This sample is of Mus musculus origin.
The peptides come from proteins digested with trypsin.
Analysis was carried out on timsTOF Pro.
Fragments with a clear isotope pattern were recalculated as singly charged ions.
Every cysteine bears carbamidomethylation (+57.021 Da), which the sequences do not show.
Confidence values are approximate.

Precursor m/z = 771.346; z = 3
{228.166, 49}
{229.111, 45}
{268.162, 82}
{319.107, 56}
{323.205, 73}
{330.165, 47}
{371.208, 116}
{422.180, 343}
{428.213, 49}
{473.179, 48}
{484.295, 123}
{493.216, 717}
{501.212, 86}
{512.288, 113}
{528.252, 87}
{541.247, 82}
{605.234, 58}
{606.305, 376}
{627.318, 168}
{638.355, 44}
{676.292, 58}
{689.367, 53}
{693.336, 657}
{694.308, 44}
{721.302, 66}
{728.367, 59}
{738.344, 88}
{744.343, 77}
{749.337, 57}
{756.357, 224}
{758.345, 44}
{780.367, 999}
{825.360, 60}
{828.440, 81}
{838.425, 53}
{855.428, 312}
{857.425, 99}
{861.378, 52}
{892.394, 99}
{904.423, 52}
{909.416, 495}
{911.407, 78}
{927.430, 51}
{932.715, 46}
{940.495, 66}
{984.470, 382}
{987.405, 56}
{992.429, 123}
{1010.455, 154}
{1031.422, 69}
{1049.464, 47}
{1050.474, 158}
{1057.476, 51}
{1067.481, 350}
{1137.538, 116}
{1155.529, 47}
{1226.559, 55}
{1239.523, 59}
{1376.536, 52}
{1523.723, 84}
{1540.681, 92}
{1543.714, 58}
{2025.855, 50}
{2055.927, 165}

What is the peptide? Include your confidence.
GPIMLDEVECTGTESSLASCR (99%)

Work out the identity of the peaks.
268.16 is b3+; 319.11 is internal-CTG; 422.18 is y3+; 484.30 is a5+; 493.22 is y4+; 512.29 is b5+; 606.31 is y5+; 627.32 is b6+; 693.34 is y6+; 728.37 is a7+; 738.34 is b7-H2O+; 756.36 is b7+; 780.37 is y7+; 855.43 is b8+; 892.39 is y8-NH3+; 909.42 is y8+; 984.47 is b9+; 1010.46 is y9+; 1049.46 is y10-H2O+; 1067.48 is y10+

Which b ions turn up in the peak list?
b3, b5, b6, b7, b8 and b9.

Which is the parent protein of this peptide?
Galectin-3-binding protein (Lgals3bp, Q07797), residues 84 to 104.

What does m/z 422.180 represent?
The identity of the m/z 422.180 peak is y3+: the last 3 residues (SCR), charge 1+.

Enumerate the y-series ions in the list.
y3, y4, y5, y6, y7, y8, y9 and y10.